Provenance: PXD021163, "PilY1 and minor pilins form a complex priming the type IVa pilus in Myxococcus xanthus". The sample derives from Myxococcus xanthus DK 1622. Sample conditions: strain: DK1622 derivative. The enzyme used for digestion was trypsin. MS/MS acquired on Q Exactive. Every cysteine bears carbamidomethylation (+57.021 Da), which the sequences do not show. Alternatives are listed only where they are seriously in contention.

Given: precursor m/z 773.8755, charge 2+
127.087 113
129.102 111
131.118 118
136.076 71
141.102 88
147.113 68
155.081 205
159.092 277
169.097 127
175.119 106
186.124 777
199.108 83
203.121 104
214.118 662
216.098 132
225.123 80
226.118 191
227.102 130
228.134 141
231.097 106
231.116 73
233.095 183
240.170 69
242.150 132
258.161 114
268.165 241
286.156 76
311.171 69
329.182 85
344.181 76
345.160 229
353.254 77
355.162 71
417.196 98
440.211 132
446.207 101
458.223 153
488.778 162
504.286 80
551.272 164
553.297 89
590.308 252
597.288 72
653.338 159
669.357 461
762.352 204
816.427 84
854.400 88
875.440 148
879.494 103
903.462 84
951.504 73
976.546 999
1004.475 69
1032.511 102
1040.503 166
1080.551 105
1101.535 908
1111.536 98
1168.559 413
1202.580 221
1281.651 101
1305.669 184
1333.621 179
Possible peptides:
1. NVMTPELGDALCAR, fairly high, 90%
PTMs: only the fixed ones | Formula: C63H107N19O22S2 | Theoretical neutral mass: 1545.7279 Da | Mass error: +5.5 ppm | Explained intensity: 35% | Protein match: Enoyl-CoA hydratase/isomerase family protein (MXAN_6608, Q1CXZ7) | Residues: 28-41 | Species: Myxococcus xanthus | Order taken from the database: N1-V2, G8-D9, A10-A13
What each peak is:
127.087 113 unknown
129.102 111 unknown
131.118 118 unknown
136.076 71 unknown
141.102 88 unknown
147.113 68 unknown
155.081 205 unknown
159.092 277 unknown
169.097 127 unknown
175.119 106 y1
186.124 777 a2
199.108 83 unknown
203.121 104 unknown
214.118 662 b2
216.098 132 unknown
225.123 80 unknown
226.118 191 unknown
227.102 130 unknown
228.134 141 unknown
231.097 106 unknown
231.116 73 unknown
233.095 183 unknown
240.170 69 unknown
242.150 132 unknown
258.161 114 unknown
268.165 241 unknown
286.156 76 unknown
311.171 69 unknown
329.182 85 unknown
344.181 76 unknown
345.160 229 b3
353.254 77 unknown
355.162 71 unknown
417.196 98 unknown
440.211 132 unknown
446.207 101 b4
458.223 153 unknown
488.778 162 unknown
504.286 80 unknown
551.272 164 y10^2+
553.297 89 unknown
590.308 252 y5
597.288 72 unknown
653.338 159 unknown
669.357 461 unknown
762.352 204 y7
816.427 84 unknown
854.400 88 unknown
875.440 148 y8
879.494 103 unknown
903.462 84 unknown
951.504 73 unknown
976.546 999 unknown
1004.475 69 y9
1032.511 102 unknown
1040.503 166 unknown
1080.551 105 unknown
1101.535 908 y10
1111.536 98 unknown
1168.559 413 unknown
1202.580 221 y11
1281.651 101 unknown
1305.669 184 unknown
1333.621 179 y12
Probably mixed in: LNTELPPLPPAAEGK [z=2] - y1 (147.113) | b2 (228.134) | b3 (329.182) | b4 (458.223) | y7 (669.357) | y9 (879.494) | y10 (976.546)